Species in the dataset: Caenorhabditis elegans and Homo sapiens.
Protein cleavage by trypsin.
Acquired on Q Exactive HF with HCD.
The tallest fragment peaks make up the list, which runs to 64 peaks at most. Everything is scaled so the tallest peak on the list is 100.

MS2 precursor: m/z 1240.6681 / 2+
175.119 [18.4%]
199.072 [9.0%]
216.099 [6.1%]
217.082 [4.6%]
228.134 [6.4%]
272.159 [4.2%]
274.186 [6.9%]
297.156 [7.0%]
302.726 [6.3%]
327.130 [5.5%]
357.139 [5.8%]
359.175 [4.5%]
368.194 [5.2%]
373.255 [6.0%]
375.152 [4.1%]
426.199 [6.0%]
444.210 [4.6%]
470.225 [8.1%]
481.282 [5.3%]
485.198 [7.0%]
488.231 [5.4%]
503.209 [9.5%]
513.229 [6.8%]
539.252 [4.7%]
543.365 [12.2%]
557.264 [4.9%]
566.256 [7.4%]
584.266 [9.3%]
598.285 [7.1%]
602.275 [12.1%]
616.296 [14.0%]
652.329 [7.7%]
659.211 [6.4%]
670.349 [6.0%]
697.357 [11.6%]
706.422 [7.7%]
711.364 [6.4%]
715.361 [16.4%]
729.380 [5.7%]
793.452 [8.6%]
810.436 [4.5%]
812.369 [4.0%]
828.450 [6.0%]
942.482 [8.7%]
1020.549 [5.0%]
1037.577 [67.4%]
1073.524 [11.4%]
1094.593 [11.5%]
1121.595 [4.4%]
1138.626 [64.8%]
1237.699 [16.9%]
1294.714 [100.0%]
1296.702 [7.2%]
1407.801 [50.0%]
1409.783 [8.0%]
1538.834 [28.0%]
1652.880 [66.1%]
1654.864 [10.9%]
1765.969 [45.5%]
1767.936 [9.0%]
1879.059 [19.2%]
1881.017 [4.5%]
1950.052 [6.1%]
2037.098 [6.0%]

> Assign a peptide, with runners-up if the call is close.
VGASESALLNMLGVTPFSYGLVVR
Match confidence: 99%

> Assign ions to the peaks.
ion	m/z
y1	175.119
internal-SE-H2O	199.072
internal-GAS	216.099
internal-SE	217.082
b3	228.134
internal-SAL	272.159
y2	274.186
b4-H2O	297.156
internal-LNM	359.175
y3	373.255
internal-ASES	375.152
b5-H2O	426.199
b5	444.210
b6-H2O	513.229
y5	543.365
b7-H2O	584.266
b7	602.275
b8-H2O	697.357
y6	706.422
b8	715.361
y7	793.452
b9-H2O	810.436
b9	828.450
b10	942.482
y9-NH3	1020.549
y9	1037.577
b11	1073.524
y10-NH3	1121.595
y10	1138.626
y11	1237.699
y12	1294.714
y13	1407.801
y14	1538.834
y15	1652.880
y16	1765.969
y17	1879.059
y18	1950.052
y19	2037.098

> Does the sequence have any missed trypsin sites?
There are none.